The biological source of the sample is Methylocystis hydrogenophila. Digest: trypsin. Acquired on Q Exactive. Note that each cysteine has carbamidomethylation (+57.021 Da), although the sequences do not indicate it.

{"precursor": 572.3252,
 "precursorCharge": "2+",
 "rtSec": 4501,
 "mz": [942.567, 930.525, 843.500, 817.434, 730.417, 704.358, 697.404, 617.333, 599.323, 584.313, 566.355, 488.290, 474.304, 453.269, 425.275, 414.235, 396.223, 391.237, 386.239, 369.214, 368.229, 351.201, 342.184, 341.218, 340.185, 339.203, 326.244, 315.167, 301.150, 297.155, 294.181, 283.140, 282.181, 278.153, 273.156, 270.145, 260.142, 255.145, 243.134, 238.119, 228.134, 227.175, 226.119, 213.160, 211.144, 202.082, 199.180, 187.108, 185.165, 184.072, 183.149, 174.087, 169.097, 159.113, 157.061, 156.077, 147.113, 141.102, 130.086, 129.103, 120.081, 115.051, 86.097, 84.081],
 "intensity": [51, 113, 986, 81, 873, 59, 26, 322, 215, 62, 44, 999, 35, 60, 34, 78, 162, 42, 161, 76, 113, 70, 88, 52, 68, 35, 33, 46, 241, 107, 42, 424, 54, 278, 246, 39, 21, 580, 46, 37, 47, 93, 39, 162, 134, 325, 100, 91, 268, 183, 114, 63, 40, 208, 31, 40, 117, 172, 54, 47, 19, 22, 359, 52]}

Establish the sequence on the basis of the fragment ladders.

The neutral mass of the precursor (m/z 572.3252, 2+) is 1142.636 Da.

Here is the y series, read from the C-terminus and starting from water plus a proton (19.018):
y1 147.113: +128.095 = K
y2 278.153: +131.040 = M
y3 391.237: +113.084 = L/I
y4 488.290: +97.053 = P
y5 617.333: +129.043 = E
y6 730.417: +113.084 = L/I
y7 843.500: +113.083 = L/I
y8 942.567: +99.067 = V
Taking the last y ion from MH+ leaves 201.08 = maybe N + S; order not shown

b ladder (N-terminus first), start = proton (1.007):
b? 115.051: +114.044 = possibly N, or G + G
b? 202.082: +87.031 = S
b? 301.150: +99.068 = V
b? 414.235: +113.085 = L/I

From these steps alone: <gap 114.044>SVLLEPLMK. Leu and Ile weigh the same, so both are written L.

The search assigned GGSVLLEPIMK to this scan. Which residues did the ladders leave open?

Gap 114.044 -> GG (114.043)
The peptide's calculated mass is 1142.637 Da.

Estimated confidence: 99%
Assigned peaks:
mz,ion
147.113,y1
278.153,y2
391.237,y3
488.290,y4
617.333,y5
730.417,y6
843.500,y7
942.567,y8
115.051,b2
202.082,b3
301.150,b4
414.235,b5
129.103,y1-H2O
130.086,y1-NH3
260.142,y2-H2O
599.323,y5-H2O
184.072,b3-H2O
283.140,b4-H2O
396.223,b5-H2O
174.087,a3
273.156,a4
386.239,a5
159.113,SV-CO internal
169.097,SV-H2O internal
183.149,PI-CO internal
185.165,VL-CO internal
187.108,SV internal
199.180,LL-CO internal
211.144,PI internal
213.160,VL internal
227.175,LL internal
243.134,LE internal
326.244,VLL internal
340.185,LEP internal
342.184,PIM internal
453.269,LLEP internal
84.081,immonium K-NH3
86.097,immonium L/I